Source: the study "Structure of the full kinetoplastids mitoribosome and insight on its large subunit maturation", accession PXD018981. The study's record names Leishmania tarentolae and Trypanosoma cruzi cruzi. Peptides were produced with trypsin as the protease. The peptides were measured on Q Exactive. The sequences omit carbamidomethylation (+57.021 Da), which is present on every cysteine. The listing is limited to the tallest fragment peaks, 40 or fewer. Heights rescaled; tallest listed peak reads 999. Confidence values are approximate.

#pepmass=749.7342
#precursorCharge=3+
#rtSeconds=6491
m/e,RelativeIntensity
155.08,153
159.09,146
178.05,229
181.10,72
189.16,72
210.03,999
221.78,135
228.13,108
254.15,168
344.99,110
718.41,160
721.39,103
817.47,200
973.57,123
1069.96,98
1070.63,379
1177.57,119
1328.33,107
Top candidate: MPWTAAKEYVPGVVLNSKEK
Probability: 0.60
Runners-up: another sequence or form (prob. 0.40)
Precursor neutral mass: 2246.181 Da
Fragment matches: y6 718.41, y7 817.47, y9 973.57, y10 1070.63, b10 1177.57, internal VPG 254.15, imm(W) 159.09